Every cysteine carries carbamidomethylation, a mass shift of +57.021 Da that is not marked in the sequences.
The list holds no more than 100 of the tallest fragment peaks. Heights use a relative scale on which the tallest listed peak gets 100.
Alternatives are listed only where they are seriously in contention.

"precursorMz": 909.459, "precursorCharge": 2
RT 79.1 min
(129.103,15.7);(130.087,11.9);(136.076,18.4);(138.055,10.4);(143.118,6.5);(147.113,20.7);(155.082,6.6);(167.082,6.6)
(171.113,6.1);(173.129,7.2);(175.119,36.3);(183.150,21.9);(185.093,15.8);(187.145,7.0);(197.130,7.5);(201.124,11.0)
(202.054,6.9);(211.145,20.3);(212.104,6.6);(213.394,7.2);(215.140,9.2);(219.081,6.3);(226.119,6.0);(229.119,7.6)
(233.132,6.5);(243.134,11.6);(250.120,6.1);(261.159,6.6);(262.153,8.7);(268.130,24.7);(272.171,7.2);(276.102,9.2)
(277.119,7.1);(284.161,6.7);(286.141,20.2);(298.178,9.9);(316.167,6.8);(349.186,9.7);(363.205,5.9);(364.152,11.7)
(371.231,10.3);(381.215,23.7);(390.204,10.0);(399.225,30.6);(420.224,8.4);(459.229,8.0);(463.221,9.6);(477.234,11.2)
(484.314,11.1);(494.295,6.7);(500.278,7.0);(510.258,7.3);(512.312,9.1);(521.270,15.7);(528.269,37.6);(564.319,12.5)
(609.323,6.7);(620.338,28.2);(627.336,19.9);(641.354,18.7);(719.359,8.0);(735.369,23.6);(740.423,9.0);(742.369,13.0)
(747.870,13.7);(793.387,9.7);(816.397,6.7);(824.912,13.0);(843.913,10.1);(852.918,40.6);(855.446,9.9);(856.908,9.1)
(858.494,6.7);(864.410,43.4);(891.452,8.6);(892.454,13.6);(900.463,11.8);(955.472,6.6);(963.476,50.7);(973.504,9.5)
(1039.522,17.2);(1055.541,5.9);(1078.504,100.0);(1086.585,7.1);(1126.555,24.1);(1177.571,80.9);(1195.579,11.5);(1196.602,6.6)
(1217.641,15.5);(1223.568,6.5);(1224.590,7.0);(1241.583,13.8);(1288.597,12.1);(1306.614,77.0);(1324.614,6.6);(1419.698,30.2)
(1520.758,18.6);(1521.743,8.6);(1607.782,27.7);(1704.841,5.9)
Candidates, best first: {"IPSTLEVDVEDVTASSR": "very high"}
Molecular formula: C76H128N20O31
Monoisotopic mass: 1816.9054 Da
Matched intensity: 66%
Bonds covered: 16 of 16
Organism: Homo sapiens
Precursor neutral mass: 1816.903 Da
Order not shown by the fragments: none
Marked peaks: y1 at 175.119; y2 at 262.153; y3 at 349.186; y4 at 420.224; y5 at 521.270; y6 at 620.338; y7 at 735.369; y8 at 864.410; y9 at 963.476; y10 at 1078.504; y11 at 1177.571; y12 at 1306.614; y13 at 1419.698; y14 at 1520.758; y15 at 1607.782; y16 at 1704.841; y16 2+ at 852.918; b2 at 211.145; b3 at 298.178; b4 at 399.225; b5 at 512.312; b6 at 641.354; b7 at 740.423; b8 at 855.446; y12-H2O at 1288.597; y16-H2O 2+ at 843.913; b4-H2O at 381.215; b5-H2O at 494.295; a2 at 183.150; a4 at 371.231; a5 at 484.314; precursor-H2O 2+ at 900.463; internal PS-H2O at 167.082; internal VT-CO at 173.129; internal PS at 185.093; internal TL-CO at 187.145; internal TL-H2O at 197.130; internal VT at 201.124; internal TL at 215.140; internal EV at 229.119; internal LE at 243.134; internal PST-H2O at 268.130; internal PST at 286.141; internal PSTLE at 528.269; internal PSTLEV at 627.336

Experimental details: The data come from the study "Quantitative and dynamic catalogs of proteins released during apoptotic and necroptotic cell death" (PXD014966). Taxonomy: Homo sapiens. Sample details: time: 7 h; method: label-free. Proteolysis was carried out with trypsin. These are HCD spectra.